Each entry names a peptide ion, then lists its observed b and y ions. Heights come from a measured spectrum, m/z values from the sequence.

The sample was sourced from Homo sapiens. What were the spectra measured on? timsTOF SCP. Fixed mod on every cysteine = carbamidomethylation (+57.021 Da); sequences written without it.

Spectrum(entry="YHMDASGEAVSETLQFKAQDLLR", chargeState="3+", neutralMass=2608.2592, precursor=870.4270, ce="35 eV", Mz=[274.102, 301.130, 401.287, 422.256, 432.170, 495.790, 516.314, 531.221, 547.197, 559.819, 574.737, 618.234, 644.373, 666.885, 705.266, 715.410, 762.288, 824.457, 843.505, 891.330, 962.367, 990.573, 996.523, 1032.042, 1089.556, 1148.468, 1155.076], y=[496, 1000, 938, 584, 336, 434, 389, 442, 540, 726, 478, 469, 416, 496, 805, 407, 363, 381, 434, 416, 566, 496, 398, 593, 345, 186, 265], ion=["b4(2+)", "b2", "y3", "y7(2+)", "b3", "y8(2+)", "y4", "b10(2+)", "b4", "y9(2+)", "b11(2+)", "b5", "y5", "y11(2+)", "b6", "y6", "b7", "y14(2+)", "y7", "b8", "b9", "y8", "y18(2+)", "y19(2+)", "y20(2+)", "b11", "y21(2+)"])

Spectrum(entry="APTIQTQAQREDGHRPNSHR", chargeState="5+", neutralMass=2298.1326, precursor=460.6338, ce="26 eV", Mz=[270.145, 383.229, 399.210, 480.747, 513.253, 538.261, 602.782, 610.306, 612.335], y=[745, 604, 415, 1000, 292, 981, 415, 349, 377], ion=["b3", "b4", "y3", "y8(2+)", "y4", "y9(2+)", "y10(2+)", "y5", "b6"])

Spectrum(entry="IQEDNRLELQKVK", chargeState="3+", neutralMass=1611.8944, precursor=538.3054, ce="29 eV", Mz=[242.150, 246.181, 374.276, 486.219, 502.335, 556.291, 564.348, 615.419, 621.862, 686.383, 744.461, 750.412, 756.363, 857.545, 869.448, 998.490], y=[409, 409, 333, 348, 583, 583, 515, 409, 1000, 909, 341, 758, 386, 432, 151, 212], ion=["b2", "y2", "y3", "b4", "y4", "b9(2+)", "y9(2+)", "y5", "y10(2+)", "y11(2+)", "y6", "y12(2+)", "b6", "y7", "b7", "b8"])

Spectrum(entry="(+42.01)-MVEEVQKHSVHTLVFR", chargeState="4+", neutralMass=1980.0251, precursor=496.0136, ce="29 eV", Mz=[273.127, 322.187, 386.727, 421.256, 436.261, 479.777, 534.340, 548.307, 605.300, 612.354, 635.388, 676.383, 725.917, 772.446, 790.439, 854.960, 871.515, 958.547, 1095.606, 1223.701], y=[208, 461, 786, 562, 166, 244, 617, 435, 195, 299, 1000, 428, 208, 526, 214, 123, 282, 289, 253, 156], ion=["b2", "y2", "y6(2+)", "y3", "y7(2+)", "y8(2+)", "y4", "y9(2+)", "b10(2+)", "y10(2+)", "y5", "y11(2+)", "y12(2+)", "y6", "y13(2+)", "y14(2+)", "y7", "y8", "y9", "y10"])

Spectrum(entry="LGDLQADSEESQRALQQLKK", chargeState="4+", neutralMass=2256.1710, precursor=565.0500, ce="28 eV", Mz=[286.140, 399.224, 516.350, 527.282, 600.365, 664.886, 713.346, 772.923, 830.437, 865.955], y=[609, 518, 282, 400, 336, 1000, 455, 446, 409, 873], ion=["b3", "b4", "y4", "b5", "y10(2+)", "y11(2+)", "b7", "y13(2+)", "y14(2+)", "y15(2+)"])

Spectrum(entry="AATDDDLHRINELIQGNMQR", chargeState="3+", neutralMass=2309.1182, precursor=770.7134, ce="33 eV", Mz=[303.178, 359.156, 423.716, 434.218, 474.183, 480.258, 498.231, 548.261, 554.773, 589.210, 605.282, 611.794, 658.343, 676.315, 702.294, 732.857, 733.341, 736.394, 789.400, 804.923, 839.353, 846.425, 853.429, 881.940, 918.979, 959.509, 976.492, 995.454, 1034.005, 1084.529, 1108.538, 1202.595, 1222.581], y=[360, 286, 397, 56, 230, 261, 683, 155, 385, 416, 1000, 342, 385, 546, 304, 516, 714, 298, 323, 298, 68, 317, 546, 261, 453, 273, 286, 130, 236, 323, 280, 68, 273], ion=["y2", "b4", "y7(2+)", "y3", "b5", "y8(2+)", "b9(2+)", "y4", "b10(2+)", "b6", "y5", "b11(2+)", "y11(2+)", "b12(2+)", "b7", "b13(2+)", "y6", "y12(2+)", "b14(2+)", "y13(2+)", "b8", "y7", "b15(2+)", "b16(2+)", "y15(2+)", "y8", "y16(2+)", "b9", "y17(2+)", "y18(2+)", "b10", "y10", "b11"])